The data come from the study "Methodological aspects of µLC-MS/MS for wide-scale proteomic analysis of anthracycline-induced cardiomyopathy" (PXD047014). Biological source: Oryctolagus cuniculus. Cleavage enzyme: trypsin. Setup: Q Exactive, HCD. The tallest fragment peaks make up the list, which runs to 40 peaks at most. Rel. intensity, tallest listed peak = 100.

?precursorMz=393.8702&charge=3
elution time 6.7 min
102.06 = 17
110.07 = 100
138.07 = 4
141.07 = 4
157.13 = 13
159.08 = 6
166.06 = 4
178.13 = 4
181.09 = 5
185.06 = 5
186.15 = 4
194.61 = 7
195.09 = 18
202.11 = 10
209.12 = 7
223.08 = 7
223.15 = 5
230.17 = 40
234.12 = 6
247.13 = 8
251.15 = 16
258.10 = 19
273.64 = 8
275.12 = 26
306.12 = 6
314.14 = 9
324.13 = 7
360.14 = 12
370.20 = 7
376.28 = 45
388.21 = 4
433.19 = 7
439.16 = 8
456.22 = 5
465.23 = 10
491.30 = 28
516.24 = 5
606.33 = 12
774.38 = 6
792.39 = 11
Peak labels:
- 102.06: immonium E
- 110.07: immonium H
- 194.61: b3^2
- 195.09: int. HG
- 223.15: a2
- 230.17: tag ion
- 247.13: int. HH-28
- 251.15: b2
- 275.12: int. HH
- 306.12: int. HGE-18
- 324.13: int. HGE
- 370.20: b3-18
- 376.28: y1
- 388.21: b3
- 439.16: int. HGED
- 456.22: y6-18^2
- 465.23: y6^2
- 491.30: y2
- 606.33: y3
- 774.38: y5-18
- 792.39: y5
Matches:
- LHHGEDDK[TMT6plex]: confident
Modified residues: a TMT 6/10/11-plex tag on K8
Monoisotopic mass: 1178.5883 Da
Precursor mass error: +0.4 ppm
Bond coverage: 5 of 7
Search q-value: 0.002
Species: Oryctolagus cuniculus
Observed mass: 1178.589 Da
Residues whose order the peaks leave open: L1-H2, G4-E5